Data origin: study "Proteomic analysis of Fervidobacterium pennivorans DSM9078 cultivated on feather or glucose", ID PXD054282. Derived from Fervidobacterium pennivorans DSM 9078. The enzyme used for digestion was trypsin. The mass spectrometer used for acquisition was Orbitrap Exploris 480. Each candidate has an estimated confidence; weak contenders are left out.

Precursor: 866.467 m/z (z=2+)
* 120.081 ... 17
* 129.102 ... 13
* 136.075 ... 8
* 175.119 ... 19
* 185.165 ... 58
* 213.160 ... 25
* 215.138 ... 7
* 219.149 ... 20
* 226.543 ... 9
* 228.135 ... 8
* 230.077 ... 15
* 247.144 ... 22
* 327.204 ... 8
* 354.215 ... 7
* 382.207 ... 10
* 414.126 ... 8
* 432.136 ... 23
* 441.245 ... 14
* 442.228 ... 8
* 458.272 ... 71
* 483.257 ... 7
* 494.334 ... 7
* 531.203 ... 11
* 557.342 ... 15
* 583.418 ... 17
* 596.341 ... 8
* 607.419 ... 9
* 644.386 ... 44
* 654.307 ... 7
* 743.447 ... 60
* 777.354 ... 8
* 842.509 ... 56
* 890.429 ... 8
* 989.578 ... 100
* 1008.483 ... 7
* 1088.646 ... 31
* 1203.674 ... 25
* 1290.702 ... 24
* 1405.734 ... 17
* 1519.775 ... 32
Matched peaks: 175.119: y1+, 458.272: y4+, 557.342: y5+, 743.447: y7+, 842.509: y8+, 989.578: y9+, 1088.646: y10+, 1203.674: y11+, 1290.702: y12+, 1405.734: y13+, 1519.775: y14+, 213.160: b2+, 327.204: b3+, 442.228: b4+, 890.429: b8+, 441.245: y4-NH3+, 185.165: a2+, 219.149: internal VF-CO, 228.135: internal IN, 230.077: internal ND, 247.144: internal VF, 432.136: internal NDSD, 120.081: immonium F
Likeliest peptide: VINDSDVFVVSVPSVR [near certain]
Mods: none; Bonds covered: 11 of 15; From protein: 5'-nucleotidase/2',3'-cyclic phosphodiesterase-like hydrolase (Ferpe_1001, H9UC67); Location: 461-476; Neutral mass: 1730.919 Da; Order not fixed by the main ion series: V1-I2, V10-S11, P13-V15